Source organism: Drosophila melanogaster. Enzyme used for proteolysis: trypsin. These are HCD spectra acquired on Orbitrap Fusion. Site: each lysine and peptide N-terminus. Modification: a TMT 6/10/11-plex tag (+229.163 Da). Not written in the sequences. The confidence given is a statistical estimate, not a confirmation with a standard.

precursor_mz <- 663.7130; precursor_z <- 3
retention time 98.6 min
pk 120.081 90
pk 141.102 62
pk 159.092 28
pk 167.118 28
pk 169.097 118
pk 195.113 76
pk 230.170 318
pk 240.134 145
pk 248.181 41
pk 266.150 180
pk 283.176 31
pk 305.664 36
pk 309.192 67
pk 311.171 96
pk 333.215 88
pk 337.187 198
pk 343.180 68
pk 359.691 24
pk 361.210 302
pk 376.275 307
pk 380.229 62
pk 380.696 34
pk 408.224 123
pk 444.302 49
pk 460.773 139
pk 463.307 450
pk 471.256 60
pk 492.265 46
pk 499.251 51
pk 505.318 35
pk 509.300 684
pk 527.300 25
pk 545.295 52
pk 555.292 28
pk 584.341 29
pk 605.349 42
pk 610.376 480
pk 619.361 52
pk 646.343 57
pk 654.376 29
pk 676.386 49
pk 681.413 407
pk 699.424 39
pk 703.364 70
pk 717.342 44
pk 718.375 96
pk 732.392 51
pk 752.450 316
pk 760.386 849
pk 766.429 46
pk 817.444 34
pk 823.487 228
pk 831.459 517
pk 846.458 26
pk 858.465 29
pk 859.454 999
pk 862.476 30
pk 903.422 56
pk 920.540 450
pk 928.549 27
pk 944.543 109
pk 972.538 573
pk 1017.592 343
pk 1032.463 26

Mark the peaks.
376.275: y1
463.307: y2
610.376: y3
681.413: y4
752.450: y5
823.487: y6
920.540: y7
460.773: y7²⁺
1017.592: y8
509.300: y8²⁺
361.210: b1
545.295: b3
646.343: b4
703.364: b5
760.386: b6
859.454: b7
972.538: b8
333.215: a1
732.392: a6
831.459: a7
944.543: a8
141.102: int. PA-CO
167.118: int. PP-CO
169.097: int. PA
195.113: int. PP
240.134: int. PAA
266.150: int. PPA
311.171: int. PAAA
337.187: int. PPAA
408.224: int. PPAAA
499.251: int. PSTGGV
555.292: int. PPAAAF
120.081: F immonium
230.170: cleaved tag

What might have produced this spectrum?
MPSTGGVLPPAAAFSK, probability 0.99

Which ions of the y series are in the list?
y1, y2, y3, y4, y5, y6, y7 and y8.

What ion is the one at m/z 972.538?
The peak at m/z 972.538 is the ion b8, which here means the first 8 residues (MPSTGGVL), charge 1+.

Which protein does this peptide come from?
AT14148p (Sccpdh1, Q9VN86), residues 393 to 408.

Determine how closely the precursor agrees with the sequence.
Calculated m/z: 663.7130; error: +0.1 ppm.